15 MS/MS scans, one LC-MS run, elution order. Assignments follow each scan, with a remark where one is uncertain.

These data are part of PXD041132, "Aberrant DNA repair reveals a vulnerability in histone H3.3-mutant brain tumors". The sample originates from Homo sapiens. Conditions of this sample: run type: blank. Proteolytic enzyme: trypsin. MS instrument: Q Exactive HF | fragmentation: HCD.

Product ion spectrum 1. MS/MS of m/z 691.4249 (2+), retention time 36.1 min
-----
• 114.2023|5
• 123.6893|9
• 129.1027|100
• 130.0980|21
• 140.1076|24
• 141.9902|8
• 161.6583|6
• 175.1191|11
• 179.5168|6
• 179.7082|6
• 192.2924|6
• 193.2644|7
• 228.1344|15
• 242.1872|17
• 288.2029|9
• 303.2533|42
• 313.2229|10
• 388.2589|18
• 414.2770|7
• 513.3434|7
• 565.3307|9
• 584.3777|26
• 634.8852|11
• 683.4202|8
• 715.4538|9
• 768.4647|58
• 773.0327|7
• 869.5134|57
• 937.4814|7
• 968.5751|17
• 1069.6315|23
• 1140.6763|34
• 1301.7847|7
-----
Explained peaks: 388.2589: y3; 584.3777: y5; 768.4647: y7; 869.5134: y8; 968.5751: y9; 1069.6315: y10; 1140.6763: y11; 634.8852: y12^2; 242.1872: b2; 313.2229: b3; 414.2770: b4; 513.3434: b5; 129.1027: y1-H2O
ID: LKATVTPSPVK(prop)GK
Confidence in the match: fairly high
Next best: n/a

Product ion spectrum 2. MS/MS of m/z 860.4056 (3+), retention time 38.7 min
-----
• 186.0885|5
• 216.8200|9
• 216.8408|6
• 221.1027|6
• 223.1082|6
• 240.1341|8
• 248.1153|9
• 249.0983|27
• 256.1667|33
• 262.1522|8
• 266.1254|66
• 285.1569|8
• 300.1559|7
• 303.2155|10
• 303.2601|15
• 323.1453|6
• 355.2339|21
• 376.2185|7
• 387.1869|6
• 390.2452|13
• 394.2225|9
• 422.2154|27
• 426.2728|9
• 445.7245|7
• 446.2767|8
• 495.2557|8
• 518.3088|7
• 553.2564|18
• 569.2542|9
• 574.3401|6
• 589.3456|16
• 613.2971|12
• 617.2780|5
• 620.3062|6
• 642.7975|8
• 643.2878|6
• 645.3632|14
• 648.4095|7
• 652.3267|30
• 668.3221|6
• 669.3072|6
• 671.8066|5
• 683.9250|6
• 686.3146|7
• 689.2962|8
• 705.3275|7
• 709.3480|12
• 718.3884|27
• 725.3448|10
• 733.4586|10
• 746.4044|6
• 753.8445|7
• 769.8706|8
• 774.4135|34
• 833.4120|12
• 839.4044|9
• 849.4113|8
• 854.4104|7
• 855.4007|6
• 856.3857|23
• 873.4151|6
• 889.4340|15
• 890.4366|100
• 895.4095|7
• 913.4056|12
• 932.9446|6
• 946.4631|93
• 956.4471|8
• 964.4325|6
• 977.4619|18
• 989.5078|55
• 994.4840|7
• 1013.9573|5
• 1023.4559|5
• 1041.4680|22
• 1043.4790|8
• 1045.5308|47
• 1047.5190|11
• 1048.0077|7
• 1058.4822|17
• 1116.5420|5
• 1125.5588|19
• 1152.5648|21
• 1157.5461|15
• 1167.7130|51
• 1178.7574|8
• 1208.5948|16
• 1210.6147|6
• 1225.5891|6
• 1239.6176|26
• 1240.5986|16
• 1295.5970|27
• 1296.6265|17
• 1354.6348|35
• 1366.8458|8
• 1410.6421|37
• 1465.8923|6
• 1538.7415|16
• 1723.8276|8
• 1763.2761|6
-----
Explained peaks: 303.2155: y2; 390.2452: y3; 518.3088: y4; 589.3456: y5; 718.3884: y6; 833.4120: y7; 890.4366: y8; 445.7245: y8^2; 989.5078: y9; 495.2557: y9^2; 1152.5648: y10; 1239.6176: y11; 620.3062: y11^2; 1354.6348: y12; 1538.7415: y13; 769.8706: y13^2; 1723.8276: y15; 1157.5461: y21^2; 266.1254: b2; 323.1453: b3; 422.2154: b4; 553.2564: b5; 652.3267: b6; 709.3480: b7; 856.3857: b8; 913.4056: b9; 1041.4680: b10; 1225.5891: b11; 613.2971: b11^2; 873.4151: y8-NH3; 669.3072: y12-NH3^2; 248.1153: b2-H2O; 249.0983: b2-NH3; 849.4113: b9-CH4SO; 977.4619: b10-CH4SO; 1023.4559: b10-H2O; 1410.6421: b13-NH3; 705.3275: b13-H2O^2; 394.2225: a4; 854.4104: precursor-H2O^3; 186.0885: int. QG; 285.1569: int. QGV; 300.1559: int. K(prop)D; 387.1869: int. K(prop)DS
ID: HQGVMVGM(ox)GQK(prop)DSYVGDEAQSKR
Confidence in the match: low
Next best: HQGVM(ox)VGMGQK(prop)DSYVGDEAQSKR [low]
The fragments leave the site open.

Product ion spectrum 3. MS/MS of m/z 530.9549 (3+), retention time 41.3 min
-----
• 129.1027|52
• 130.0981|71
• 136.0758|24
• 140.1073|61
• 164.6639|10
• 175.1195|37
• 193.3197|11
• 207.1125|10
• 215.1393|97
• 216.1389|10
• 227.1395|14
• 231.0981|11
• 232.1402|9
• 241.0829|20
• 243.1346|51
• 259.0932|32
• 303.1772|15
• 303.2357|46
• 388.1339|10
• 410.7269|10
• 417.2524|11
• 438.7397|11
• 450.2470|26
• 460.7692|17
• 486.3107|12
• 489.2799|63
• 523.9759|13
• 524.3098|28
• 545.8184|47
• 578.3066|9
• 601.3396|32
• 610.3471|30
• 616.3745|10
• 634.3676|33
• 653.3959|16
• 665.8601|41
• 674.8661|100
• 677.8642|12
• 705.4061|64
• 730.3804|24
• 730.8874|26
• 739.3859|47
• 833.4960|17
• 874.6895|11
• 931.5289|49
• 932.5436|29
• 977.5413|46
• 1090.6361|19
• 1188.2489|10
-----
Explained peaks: 175.1195: y1; 232.1402: y2; 303.1772: y3; 450.2470: y4; 634.3676: y5; 705.4061: y6; 833.4960: y7; 417.2524: y7^2; 460.7692: y8^2; 977.5413: y9; 489.2799: y9^2; 1090.6361: y10; 545.8184: y10^2; 610.3471: y11^2; 674.8661: y12^2; 739.3859: y13^2; 243.1346: b2; 601.3396: y11-H2O^2; 665.8601: y12-H2O^2; 730.3804: y13-H2O^2; 215.1393: a2; 231.0981: int. EE-CO; 241.0829: int. EE-H2O; 259.0932: int. EE; 388.1339: int. EEE; 730.8874: y13-H2O^2 iso1
ID: IEEELGSKAK(prop)FAGR
Confidence in the match: fairly high
Next best: n/a

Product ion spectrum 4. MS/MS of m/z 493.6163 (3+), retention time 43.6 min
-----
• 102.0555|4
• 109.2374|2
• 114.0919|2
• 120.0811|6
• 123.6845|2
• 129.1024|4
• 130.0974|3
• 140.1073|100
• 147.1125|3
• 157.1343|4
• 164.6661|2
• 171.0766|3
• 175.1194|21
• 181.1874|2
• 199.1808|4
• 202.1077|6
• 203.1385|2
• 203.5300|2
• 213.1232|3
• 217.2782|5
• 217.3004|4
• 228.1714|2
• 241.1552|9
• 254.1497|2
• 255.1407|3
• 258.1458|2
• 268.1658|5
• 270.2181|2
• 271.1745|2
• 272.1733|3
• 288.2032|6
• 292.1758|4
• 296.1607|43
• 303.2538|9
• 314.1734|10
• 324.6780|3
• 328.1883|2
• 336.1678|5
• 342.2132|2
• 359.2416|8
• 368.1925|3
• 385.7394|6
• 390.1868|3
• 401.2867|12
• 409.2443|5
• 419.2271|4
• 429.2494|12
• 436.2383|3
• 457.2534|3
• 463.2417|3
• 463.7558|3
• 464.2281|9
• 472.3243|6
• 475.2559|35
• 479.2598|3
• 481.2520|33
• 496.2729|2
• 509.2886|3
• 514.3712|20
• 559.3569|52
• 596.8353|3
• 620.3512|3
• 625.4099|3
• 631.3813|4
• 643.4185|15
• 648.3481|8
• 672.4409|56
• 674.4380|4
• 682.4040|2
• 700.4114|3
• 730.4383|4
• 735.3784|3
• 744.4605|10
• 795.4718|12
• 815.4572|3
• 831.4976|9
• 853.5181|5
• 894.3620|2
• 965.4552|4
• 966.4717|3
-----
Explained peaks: 175.1194: y1; 288.2032: y2; 401.2867: y3; 514.3712: y4; 643.4185: y5; 744.4605: y6; 831.4976: y7; 648.3481: b4; 324.6780: b4^2; 735.3784: b5; 368.1925: b5^2; 271.1745: y2-NH3; 625.4099: y5-H2O; 292.1758: a2; 620.3512: a4; 102.0555: immonium E
ID: RYQK(lac)STELLIR
Confidence in the match: medium
Next best: n/a

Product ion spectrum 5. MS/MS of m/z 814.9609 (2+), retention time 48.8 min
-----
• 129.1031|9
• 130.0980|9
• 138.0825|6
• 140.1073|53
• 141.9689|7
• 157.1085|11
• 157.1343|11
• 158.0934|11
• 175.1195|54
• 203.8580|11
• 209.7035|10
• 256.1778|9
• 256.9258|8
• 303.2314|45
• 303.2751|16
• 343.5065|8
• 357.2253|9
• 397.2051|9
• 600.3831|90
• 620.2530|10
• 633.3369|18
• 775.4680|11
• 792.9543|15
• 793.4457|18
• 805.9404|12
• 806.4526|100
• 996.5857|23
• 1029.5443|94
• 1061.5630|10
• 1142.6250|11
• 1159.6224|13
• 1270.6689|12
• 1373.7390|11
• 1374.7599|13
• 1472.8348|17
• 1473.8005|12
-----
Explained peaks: 175.1195: y1; 600.3831: y5; 1159.6224: y9; 1373.7390: y11; 1472.8348: y12; 256.1778: b2; 357.2253: b3; 1029.5443: b8; 1142.6250: b9; 157.1085: y1-H2O; 158.0934: y1-NH3; 806.4526: precursor-NH3^2
ID: RVTIM(ox)PK(lac)DIQLAR
Confidence in the match: medium
Next best: n/a

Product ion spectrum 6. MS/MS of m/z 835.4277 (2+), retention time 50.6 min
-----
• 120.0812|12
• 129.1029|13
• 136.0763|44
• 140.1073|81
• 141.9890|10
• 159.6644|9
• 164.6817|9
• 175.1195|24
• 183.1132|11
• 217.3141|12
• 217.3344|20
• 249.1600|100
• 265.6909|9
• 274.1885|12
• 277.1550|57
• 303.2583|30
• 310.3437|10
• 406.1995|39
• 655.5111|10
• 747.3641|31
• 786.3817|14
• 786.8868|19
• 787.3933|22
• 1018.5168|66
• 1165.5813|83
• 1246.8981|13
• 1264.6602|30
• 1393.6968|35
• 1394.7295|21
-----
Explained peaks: 175.1195: y1; 274.1885: y2; 747.3641: y6; 1018.5168: y8; 1165.5813: y9; 1264.6602: y10; 1393.6968: y11; 277.1550: b2; 406.1995: b3; 249.1600: a2; 120.0812: immonium F; 136.0763: immonium Y
ID: YIEVFK(prop)SSQEEVR
Confidence in the match: fairly high
Next best: n/a

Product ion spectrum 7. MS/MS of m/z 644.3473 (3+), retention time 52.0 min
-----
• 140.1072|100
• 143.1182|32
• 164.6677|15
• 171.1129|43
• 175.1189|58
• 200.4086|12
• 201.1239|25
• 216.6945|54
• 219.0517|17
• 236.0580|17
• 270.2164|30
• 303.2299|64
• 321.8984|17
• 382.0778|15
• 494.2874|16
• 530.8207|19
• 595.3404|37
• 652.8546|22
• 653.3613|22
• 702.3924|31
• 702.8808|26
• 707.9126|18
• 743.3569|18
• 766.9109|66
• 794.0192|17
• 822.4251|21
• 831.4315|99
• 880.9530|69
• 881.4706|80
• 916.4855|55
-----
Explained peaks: 175.1189: y1; 530.8207: y8^2; 595.3404: y9^2; 652.8546: y10^2; 702.3924: y11^2; 766.9109: y12^2; 831.4315: y13^2; 880.9530: y14^2; 916.4855: y15^2; 171.1129: b2; 822.4251: b14^2; 143.1182: a2; 653.3613: y10^2 iso1
ID: VAVEEVDEEGK(prop)FVRLR
Confidence in the match: medium
Next best: n/a

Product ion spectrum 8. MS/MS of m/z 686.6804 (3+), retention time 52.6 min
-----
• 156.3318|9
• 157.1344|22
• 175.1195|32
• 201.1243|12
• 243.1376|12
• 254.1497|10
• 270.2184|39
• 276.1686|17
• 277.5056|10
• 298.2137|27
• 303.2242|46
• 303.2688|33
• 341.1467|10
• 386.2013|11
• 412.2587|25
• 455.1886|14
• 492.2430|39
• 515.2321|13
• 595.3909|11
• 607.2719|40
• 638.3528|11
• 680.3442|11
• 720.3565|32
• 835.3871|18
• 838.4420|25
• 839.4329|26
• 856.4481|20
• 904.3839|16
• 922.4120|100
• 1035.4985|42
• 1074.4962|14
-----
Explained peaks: 175.1195: y1; 276.1686: y2; 492.2430: y4; 607.2719: y5; 720.3565: y6; 835.3871: y7; 922.4120: y8; 1035.4985: y9; 298.2137: b2; 412.2587: b3; 638.3528: b5; 839.4329: b7; 157.1344: a1; 270.2184: a2; 201.1243: int. LS; 341.1467: int. NPE; 455.1886: int. NPEN
ID: K(prop)INPENSK(prop)LSDLDSETR
Confidence in the match: low
Next best: (prop)-KINPENSK(prop)LSDLDSETR [low]
The fragments leave the site open.

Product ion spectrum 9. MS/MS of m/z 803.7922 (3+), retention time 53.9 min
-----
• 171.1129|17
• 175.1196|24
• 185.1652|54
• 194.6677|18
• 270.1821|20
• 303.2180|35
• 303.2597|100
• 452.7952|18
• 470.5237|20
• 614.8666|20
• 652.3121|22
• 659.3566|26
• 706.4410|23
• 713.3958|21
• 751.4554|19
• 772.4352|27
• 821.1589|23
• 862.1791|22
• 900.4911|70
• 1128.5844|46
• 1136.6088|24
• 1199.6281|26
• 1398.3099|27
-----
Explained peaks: 175.1196: y1; 659.3566: y5; 772.4352: y6; 900.4911: y7; 1128.5844: y9; 1199.6281: y10; 185.1652: a2
ID: VIDTQQK(prop)VKLADIQIEQLNR isolated at M+1
Confidence in the match: very low
Next best: VIDTQQKVK(prop)LADIQIEQLNR isolated at M+1 [very low]
The fragments leave the site open.

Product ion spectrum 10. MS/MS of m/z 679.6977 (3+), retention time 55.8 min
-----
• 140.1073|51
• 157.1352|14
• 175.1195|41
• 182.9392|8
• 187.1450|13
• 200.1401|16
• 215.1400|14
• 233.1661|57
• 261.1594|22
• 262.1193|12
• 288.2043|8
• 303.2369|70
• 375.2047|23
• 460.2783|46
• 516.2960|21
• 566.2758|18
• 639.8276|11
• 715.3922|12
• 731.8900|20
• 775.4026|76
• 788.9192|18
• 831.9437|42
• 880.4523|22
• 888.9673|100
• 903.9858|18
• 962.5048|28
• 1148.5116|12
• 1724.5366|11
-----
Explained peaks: 175.1195: y1; 460.2783: y7^2; 639.8276: y10^2; 731.8900: y11^2; 775.4026: y12^2; 831.9437: y13^2; 888.9673: y14^2; 962.5048: y15^2; 261.1594: b2; 375.2047: b3; 880.4523: y14-NH3^2; 233.1661: a2; 262.1193: int. FN
ID: LFNLSK(prop)EDDVRQYVVR
Confidence in the match: fairly high
Next best: n/a

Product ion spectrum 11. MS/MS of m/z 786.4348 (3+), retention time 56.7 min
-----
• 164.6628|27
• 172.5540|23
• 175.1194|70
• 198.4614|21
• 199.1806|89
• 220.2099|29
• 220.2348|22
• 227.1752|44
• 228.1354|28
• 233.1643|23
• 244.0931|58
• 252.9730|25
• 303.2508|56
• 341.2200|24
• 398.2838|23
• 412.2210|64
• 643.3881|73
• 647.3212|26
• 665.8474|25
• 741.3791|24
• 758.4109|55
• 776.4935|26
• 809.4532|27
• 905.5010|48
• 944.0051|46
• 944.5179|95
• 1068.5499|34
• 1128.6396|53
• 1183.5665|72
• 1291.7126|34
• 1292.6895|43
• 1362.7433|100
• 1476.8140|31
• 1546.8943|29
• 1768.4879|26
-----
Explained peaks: 175.1194: y1; 1128.6396: y10; 1291.7126: y11; 1362.7433: y12; 809.4532: y15^2; 227.1752: b2; 341.2200: b3; 199.1806: a2; 228.1354: int. VGA; 412.2210: int. PTAAA
ID: IINEPTAAAIAYGLDK(prop)KVGAER isolated at M+1
Confidence in the match: very low
Next best: IINEPTAAAIAYGLDKK(prop)VGAER isolated at M+1 [very low]
The fragments leave the site open.

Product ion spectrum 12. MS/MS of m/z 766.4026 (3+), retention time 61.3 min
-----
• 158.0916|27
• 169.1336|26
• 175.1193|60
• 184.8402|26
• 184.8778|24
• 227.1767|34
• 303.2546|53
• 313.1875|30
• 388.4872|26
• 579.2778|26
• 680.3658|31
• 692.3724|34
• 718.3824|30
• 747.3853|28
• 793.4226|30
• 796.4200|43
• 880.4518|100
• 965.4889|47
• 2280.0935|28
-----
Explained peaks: 175.1193: y1; 692.3724: y5; 793.4226: y6; 880.4518: y7; 718.3824: b5; 158.0916: y1-NH3; 313.1875: int. K(prop)Q
ID: YEK(prop)QLAQIDGTLSTIEFQR isolated at M+1
Confidence in the match: low
Next best: n/a

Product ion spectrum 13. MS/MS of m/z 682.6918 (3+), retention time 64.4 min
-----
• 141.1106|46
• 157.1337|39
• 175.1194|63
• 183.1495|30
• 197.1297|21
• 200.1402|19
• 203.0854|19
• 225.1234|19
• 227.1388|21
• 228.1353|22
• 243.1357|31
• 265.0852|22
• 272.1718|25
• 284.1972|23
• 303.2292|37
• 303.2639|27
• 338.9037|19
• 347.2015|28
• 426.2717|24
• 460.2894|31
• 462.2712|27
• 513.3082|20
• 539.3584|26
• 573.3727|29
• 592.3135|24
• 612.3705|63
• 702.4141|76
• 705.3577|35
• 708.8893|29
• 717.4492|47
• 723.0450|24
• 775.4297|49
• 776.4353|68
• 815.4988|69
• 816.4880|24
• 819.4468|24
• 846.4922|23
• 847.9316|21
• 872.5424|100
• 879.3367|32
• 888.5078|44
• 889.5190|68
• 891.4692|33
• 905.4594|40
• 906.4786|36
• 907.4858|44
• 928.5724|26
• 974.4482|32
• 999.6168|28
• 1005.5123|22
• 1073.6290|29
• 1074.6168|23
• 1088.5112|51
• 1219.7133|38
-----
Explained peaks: 175.1194: y1; 347.2015: y3; 460.2894: y4; 573.3727: y5; 702.4141: y6; 815.4988: y7; 928.5724: y8; 999.6168: y9; 203.0854: b2
ID: AMEGAGTDEK(prop)ALIEILATR isolated at M+1
Confidence in the match: fairly high
Next best: n/a

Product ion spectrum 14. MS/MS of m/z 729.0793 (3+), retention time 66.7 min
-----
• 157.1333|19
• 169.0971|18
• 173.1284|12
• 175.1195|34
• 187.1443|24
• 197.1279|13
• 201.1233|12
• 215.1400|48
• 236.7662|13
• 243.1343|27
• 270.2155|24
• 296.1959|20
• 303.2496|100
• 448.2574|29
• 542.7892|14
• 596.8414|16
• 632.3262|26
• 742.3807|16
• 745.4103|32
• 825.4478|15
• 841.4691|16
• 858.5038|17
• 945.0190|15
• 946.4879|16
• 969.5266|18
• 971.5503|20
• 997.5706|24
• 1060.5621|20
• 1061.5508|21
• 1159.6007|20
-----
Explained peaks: 632.3262: y5; 745.4103: y6; 858.5038: y7; 1060.5621: y9; 1159.6007: y10; 971.5503: y16^2; 243.1343: b2; 841.4691: b7; 215.1400: a2
ID: ELTQIKQK(prop)VDSLLENLEK isolated at M+1
Confidence in the match: very low
Next best: ELTQIK(prop)QKVDSLLENLEK isolated at M+1 [very low]
The fragments leave the site open.

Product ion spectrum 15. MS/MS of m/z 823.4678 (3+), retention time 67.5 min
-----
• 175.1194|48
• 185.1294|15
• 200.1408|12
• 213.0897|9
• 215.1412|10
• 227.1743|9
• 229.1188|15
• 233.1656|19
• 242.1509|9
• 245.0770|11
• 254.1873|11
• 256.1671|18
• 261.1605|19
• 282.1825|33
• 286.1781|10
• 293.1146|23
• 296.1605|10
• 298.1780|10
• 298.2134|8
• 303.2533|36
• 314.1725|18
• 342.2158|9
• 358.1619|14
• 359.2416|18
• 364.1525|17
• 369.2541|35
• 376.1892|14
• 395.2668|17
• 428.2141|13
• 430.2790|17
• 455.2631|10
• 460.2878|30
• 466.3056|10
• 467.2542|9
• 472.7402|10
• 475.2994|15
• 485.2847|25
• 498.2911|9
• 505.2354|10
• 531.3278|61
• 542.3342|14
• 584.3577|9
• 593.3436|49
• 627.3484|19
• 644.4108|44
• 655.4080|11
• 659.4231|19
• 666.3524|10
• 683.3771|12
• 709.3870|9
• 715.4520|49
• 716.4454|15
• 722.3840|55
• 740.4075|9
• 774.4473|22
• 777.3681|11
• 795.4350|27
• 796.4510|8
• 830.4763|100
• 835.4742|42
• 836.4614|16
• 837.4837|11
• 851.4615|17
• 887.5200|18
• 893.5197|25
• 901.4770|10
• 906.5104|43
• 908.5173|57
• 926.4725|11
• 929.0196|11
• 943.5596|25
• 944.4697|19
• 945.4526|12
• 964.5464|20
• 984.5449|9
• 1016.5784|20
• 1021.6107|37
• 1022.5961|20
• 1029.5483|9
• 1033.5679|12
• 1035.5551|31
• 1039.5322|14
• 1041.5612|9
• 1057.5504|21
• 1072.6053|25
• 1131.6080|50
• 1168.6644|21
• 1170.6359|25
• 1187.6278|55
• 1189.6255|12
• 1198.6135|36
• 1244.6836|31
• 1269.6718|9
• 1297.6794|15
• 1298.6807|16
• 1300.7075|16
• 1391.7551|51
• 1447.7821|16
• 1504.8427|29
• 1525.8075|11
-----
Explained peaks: none
ID: none found